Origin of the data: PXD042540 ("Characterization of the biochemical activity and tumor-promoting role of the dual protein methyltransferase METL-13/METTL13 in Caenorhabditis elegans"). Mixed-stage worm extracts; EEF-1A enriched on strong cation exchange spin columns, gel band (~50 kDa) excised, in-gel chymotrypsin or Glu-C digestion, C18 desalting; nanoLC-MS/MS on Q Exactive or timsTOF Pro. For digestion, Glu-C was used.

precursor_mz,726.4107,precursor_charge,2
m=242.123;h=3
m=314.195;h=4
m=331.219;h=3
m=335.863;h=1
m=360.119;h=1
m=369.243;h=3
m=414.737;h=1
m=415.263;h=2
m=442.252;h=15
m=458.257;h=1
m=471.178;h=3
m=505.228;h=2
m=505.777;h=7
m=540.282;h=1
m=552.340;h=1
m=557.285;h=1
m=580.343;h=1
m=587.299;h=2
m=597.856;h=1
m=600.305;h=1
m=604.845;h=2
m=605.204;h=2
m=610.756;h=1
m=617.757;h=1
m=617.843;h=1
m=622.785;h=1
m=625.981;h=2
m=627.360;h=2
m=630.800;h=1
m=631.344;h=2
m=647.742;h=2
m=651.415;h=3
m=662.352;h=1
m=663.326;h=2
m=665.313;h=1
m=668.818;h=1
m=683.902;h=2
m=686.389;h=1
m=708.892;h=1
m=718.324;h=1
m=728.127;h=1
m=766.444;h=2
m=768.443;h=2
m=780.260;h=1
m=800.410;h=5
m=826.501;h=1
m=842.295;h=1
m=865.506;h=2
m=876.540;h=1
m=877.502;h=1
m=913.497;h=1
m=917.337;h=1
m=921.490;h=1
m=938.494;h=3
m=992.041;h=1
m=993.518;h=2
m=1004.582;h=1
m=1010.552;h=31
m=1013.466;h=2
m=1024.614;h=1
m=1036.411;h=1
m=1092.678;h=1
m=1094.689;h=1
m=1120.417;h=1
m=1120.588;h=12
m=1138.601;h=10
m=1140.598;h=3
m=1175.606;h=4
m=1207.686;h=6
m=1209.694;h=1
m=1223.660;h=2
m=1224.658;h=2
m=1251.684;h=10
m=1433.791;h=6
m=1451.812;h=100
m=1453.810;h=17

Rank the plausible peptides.
SLLQPLNVKVDPE
Match confidence: high

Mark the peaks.
505.777 y9²⁺ | 587.299 y5 | 617.843 y11-NH3²⁺ | 651.415 internal PLNVKV | 766.444 b7 | 800.410 y7 | 865.506 b8 | 913.497 y8 | 993.518 y9-NH3 | 1010.552 y9 | 1092.678 b10 | 1120.588 y10-H2O | 1138.601 y10 | 1207.686 b11 | 1251.684 y11

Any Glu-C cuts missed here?
Missed sites: 0.

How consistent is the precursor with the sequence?
m/z calculated: 726.4088. Resulting error: +2.5 ppm.